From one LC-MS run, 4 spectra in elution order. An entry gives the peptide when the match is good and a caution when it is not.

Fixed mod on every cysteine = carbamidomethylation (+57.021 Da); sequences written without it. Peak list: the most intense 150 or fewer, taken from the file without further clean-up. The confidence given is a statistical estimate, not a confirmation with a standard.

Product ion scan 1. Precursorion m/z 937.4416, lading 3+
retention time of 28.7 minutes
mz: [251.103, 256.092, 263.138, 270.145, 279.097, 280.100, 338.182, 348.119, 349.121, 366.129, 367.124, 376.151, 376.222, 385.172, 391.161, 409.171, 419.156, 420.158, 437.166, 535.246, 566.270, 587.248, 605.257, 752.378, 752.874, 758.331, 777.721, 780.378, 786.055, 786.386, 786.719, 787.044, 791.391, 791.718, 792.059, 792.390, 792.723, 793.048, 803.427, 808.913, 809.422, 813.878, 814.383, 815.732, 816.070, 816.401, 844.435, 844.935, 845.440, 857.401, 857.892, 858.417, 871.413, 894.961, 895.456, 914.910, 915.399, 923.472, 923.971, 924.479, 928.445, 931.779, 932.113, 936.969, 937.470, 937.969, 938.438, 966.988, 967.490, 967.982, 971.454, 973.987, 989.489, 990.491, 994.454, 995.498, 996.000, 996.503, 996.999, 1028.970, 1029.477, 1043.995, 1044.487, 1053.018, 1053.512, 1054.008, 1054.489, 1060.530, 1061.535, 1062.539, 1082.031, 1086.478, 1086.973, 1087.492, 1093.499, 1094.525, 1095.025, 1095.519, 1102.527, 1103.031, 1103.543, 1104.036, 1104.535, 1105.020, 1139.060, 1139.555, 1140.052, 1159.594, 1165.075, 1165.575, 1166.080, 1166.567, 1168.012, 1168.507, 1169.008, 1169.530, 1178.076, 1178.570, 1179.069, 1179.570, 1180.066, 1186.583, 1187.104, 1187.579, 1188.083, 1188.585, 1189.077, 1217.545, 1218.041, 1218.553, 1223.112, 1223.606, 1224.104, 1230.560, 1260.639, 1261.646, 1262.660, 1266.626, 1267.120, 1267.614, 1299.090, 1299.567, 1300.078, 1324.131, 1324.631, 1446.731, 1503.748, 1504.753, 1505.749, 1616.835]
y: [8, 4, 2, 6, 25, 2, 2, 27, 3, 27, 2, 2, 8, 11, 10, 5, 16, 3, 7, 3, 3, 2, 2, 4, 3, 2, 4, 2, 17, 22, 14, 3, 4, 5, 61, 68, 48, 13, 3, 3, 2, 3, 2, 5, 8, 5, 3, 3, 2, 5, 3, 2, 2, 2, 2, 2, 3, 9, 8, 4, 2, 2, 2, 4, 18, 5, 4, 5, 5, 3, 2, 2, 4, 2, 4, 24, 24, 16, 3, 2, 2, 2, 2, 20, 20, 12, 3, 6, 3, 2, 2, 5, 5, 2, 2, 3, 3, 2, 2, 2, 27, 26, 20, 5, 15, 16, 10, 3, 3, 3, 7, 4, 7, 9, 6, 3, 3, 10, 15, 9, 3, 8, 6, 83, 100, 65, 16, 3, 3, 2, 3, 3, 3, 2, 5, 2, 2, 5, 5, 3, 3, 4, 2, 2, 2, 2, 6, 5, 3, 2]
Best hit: LVYVYDDLDSPADLHVMNVDGSESR at M+1
Estimated confidence: possible
Next best: IVYVYDDLDSPADLHVMNVDGSESR at M+1 - possible
Fragment ions (top candidate): 376.222 -> b3, 535.246 -> y5, 813.878 -> y15²⁺, 814.383 -> y15²⁺ isotope, 857.401 -> y16²⁺, 914.910 -> y17²⁺, 971.454 -> y18²⁺, 1028.970 -> y19²⁺, 1029.477 -> y19²⁺ isotope, 1086.478 -> y20²⁺, 1086.973 -> y20²⁺ isotope, 1093.499 -> y10, 1166.567 -> b21²⁺, 1168.012 -> y21²⁺, 1168.507 -> y21²⁺ isotope, 1169.008 -> y21²⁺ 2nd isotope, 1217.545 -> y22²⁺, 1218.041 -> y22²⁺ isotope, 1218.553 -> y22²⁺ 2nd isotope, 1230.560 -> y11, 1299.090 -> y23²⁺

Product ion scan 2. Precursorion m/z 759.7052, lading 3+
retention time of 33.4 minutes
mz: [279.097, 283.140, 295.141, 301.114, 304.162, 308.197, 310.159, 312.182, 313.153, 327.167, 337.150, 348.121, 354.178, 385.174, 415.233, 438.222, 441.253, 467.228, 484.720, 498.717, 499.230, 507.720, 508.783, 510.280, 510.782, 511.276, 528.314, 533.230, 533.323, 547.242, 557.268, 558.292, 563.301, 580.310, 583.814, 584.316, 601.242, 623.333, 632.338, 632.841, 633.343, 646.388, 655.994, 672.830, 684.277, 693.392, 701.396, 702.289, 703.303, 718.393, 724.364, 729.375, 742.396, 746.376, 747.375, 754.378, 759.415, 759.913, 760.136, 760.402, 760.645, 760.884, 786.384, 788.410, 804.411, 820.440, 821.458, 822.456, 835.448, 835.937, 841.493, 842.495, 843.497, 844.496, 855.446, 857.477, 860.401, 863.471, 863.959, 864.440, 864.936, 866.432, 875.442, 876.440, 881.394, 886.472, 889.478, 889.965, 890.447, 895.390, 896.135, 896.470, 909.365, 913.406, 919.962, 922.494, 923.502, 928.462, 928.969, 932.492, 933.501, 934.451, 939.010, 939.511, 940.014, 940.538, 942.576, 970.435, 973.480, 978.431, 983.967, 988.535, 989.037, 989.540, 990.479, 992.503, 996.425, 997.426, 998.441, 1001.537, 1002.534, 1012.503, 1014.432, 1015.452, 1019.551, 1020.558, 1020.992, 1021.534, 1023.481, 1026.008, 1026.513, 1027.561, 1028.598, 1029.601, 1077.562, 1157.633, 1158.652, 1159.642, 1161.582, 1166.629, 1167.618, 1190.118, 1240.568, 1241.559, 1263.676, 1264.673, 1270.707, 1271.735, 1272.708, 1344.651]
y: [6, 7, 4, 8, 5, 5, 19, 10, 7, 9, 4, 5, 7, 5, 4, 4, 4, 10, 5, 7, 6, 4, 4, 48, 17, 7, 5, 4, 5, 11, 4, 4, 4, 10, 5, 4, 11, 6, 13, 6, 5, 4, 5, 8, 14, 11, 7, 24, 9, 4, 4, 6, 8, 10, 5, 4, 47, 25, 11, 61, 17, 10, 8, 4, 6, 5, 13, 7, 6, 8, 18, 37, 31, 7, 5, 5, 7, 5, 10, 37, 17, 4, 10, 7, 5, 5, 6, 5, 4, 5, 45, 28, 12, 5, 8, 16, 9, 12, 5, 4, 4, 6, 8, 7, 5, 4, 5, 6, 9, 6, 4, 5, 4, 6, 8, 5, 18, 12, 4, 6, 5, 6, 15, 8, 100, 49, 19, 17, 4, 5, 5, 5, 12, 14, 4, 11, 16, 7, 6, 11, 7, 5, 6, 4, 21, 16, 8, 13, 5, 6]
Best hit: MDK[Biotin]TPGGTPFPTQLLYER
Estimated confidence: probable
Elemental formula: C102H157N25O30S2; Mass error: -1.4 ppm
Fragment ions: 304.162 -> y2, 313.153 -> internal TPGG, 327.167 -> internal PTQ, 467.228 -> y3, 498.717 -> b8-H2O²⁺, 507.720 -> b8²⁺, 510.280 -> y8²⁺, 510.782 -> y8²⁺ isotope, 547.242 -> b9-H2O²⁺, 580.310 -> y4, 583.814 -> y9²⁺, 584.316 -> y9²⁺ isotope, 601.242 -> b3, 623.333 -> y10-H2O²⁺, 632.338 -> y10²⁺, 632.841 -> y10²⁺ isotope, 633.343 -> y10²⁺ 2nd isotope, 684.277 -> b4-H2O, 693.392 -> y5, 702.289 -> b4, 788.410 -> y14²⁺, 804.411 -> y6-NH3, 821.458 -> y6, 822.456 -> y6 isotope, 895.390 -> b7-H2O, 913.406 -> b7, 922.494 -> y7, 923.502 -> y7 isotope, 996.425 -> b8-H2O, 997.426 -> b8-H2O isotope, 1001.537 -> y8-H2O, 1002.534 -> y8-H2O isotope, 1014.432 -> b8, 1019.551 -> y8, 1020.558 -> y8 isotope, 1166.629 -> y9, 1240.568 -> b10-H2O, 1263.676 -> y10, 1264.673 -> y10 isotope

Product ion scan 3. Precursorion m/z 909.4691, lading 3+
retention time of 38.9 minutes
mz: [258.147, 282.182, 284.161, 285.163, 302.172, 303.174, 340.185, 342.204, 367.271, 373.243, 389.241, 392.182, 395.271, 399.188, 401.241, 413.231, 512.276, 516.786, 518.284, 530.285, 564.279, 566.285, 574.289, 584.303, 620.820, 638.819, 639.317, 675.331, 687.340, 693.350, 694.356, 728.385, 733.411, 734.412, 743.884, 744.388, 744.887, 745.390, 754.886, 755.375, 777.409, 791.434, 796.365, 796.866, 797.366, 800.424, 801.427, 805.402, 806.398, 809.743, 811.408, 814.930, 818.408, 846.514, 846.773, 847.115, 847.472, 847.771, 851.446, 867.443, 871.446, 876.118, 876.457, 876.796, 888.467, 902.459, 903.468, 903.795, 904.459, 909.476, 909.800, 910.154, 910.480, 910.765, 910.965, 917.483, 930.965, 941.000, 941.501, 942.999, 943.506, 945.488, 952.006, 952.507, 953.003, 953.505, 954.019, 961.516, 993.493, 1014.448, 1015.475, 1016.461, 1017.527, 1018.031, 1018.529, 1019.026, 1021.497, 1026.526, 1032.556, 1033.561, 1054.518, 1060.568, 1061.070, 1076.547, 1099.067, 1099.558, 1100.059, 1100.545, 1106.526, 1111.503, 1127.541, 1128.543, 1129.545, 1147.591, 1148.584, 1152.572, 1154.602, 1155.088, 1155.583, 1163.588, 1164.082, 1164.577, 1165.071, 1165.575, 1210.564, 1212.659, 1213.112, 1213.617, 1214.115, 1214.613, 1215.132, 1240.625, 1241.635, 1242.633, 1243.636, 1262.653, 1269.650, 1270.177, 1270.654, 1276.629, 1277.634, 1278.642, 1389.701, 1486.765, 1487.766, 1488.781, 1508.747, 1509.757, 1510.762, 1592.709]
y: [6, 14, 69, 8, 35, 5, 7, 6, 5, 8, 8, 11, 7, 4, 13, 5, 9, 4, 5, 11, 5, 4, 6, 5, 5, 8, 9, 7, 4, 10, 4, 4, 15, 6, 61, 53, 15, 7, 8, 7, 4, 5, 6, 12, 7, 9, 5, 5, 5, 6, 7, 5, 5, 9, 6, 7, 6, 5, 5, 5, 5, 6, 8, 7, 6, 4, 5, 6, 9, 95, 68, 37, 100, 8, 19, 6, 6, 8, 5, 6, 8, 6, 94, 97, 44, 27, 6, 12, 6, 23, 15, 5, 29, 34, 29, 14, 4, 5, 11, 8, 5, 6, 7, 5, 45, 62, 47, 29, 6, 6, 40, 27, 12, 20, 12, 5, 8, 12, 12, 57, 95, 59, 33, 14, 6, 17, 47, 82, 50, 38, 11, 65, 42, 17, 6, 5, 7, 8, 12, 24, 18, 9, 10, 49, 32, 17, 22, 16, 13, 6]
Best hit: unknown

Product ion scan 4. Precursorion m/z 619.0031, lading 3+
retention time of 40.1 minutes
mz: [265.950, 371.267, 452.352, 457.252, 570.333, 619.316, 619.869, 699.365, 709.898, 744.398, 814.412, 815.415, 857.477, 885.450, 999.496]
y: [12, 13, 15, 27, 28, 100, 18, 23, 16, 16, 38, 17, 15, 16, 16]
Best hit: GPIFTDLLLADEINRAP
Estimated confidence: probable
Elemental formula: C84H135N21O26; Mass error: -0.7 ppm
Fragment ions: 457.252 -> y4, 570.333 -> y5, 699.365 -> y6, 744.398 -> b7, 814.412 -> y7, 815.415 -> y7 isotope, 857.477 -> b8, 885.450 -> y8

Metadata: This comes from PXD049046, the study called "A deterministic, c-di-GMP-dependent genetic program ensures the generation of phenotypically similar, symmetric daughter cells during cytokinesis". The biological source of the sample is Myxococcus xanthus. Sample conditions: material: cells; treatment: biotin 100 µM and cephalexin 35 µg/ml; time: 4 h; medium: 1% CTT liquid medium; extract: streptavidin enrichment of biotinylated proteins, on-bead tryptic digest. Digestion of the proteins employed trypsin. How were the spectra acquired? On Orbitrap Exploris 480, using HCD.